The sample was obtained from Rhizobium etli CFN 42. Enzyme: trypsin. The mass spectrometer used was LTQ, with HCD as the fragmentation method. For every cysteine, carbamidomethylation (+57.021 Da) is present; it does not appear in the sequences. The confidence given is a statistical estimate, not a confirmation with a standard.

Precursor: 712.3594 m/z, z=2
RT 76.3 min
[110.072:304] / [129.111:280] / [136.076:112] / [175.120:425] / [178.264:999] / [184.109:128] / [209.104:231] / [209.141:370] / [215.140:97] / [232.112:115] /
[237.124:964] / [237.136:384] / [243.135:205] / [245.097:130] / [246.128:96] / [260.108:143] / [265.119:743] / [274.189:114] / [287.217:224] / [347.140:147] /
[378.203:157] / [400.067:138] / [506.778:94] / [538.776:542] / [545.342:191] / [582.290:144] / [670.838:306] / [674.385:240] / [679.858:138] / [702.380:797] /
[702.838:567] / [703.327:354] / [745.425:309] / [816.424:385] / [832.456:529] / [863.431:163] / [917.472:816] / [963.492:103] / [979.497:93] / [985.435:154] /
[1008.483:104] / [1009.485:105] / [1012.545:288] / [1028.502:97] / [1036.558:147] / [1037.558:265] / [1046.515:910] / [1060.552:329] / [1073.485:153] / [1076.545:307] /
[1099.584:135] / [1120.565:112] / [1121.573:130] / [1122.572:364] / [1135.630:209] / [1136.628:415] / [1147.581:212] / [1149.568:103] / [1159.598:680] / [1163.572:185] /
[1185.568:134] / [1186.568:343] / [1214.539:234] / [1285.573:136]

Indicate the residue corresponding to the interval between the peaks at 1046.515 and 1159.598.
The interval measures 113.083 and matches leucine or isoleucine (L/I), residue mass 113.084.

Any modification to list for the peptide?
No, nothing to report.

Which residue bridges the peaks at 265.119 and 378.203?
The interval measures 113.084 and matches leucine or isoleucine (L/I), residue mass 113.084.

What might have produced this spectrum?
TYIETNPTETVR
Chance of being right: 99%
Alternatives: none in contention

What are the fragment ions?
m/z 136.076: imm. Y
m/z 175.120: y1
m/z 237.124: a2
m/z 265.119: b2
m/z 274.189: y2
m/z 378.203: b3
m/z 702.380: y6
m/z 816.424: y7
m/z 917.472: y8
m/z 1028.502: y9-H2O
m/z 1046.515: y9
m/z 1159.598: y10

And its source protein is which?
Hypothetical conserved protein (RHE_CH03012, Q2K5V7), residues 145 to 156.

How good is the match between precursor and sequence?
The error is +3.6 ppm relative to the theoretical m/z of 712.3568.

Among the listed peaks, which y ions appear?
y1, y2, y6, y7, y8, y9 and y10.

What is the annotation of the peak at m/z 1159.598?
The ion at m/z 1159.598 is y10, corresponding to the last 10 residues (IETNPTETVR), charge 1+.